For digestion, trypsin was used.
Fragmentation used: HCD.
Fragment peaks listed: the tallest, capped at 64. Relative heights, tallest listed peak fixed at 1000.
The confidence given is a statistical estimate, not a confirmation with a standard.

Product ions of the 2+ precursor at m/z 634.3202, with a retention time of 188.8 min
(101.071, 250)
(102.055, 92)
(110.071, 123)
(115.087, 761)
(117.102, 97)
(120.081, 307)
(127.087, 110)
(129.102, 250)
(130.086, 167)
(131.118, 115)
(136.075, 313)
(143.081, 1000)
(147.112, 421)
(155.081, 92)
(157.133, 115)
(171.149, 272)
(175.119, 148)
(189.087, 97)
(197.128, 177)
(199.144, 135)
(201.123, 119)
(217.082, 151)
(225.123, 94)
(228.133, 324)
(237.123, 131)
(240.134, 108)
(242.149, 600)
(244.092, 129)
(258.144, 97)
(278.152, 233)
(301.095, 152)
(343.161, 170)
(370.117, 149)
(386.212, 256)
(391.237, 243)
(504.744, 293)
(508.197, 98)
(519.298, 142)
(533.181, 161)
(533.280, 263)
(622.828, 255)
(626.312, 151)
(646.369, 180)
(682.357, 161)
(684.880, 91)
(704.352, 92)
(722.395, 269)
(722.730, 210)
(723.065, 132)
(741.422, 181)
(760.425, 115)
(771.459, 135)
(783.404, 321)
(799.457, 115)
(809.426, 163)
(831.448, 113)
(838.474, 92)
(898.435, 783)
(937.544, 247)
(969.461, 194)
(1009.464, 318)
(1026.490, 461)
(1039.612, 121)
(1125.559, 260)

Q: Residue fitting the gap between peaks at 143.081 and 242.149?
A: The gap equals 99.068 and corresponds to valine (V), which has a residue mass of 99.068.

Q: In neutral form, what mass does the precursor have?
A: That works out to 1266.626 Da: (m/z − 1.00728) × 2.

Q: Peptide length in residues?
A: It has 10 residues.

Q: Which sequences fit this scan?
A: [+43.0058]-VVQDTYQIMK, 99%

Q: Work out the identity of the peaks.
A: 147.112 = y1, 278.152 = y2, 391.237 = y3, 519.298 = y4, 682.357 = y5, 783.404 = y6, 898.435 = y7, 1026.490 = y8, 1125.559 = y9, 143.081 = b1, 242.149 = b2, 129.102 = y1-H2O, 130.086 = y1-NH3, 1009.464 = y8-NH3, 504.744 = y8-H2O 2+, 115.087 = a1, 189.087 = int. DT-CO, 217.082 = int. DT, 228.133 = int. VQ, 244.092 = int. QD, 343.161 = int. VQD, 101.071 = imm. Q, 136.075 = imm. Y

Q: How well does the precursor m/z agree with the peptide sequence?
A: By calculation the m/z is 634.3212, which means an error of -1.6 ppm.

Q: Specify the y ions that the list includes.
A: y1, y2, y3, y4, y5, y6, y7, y8 and y9.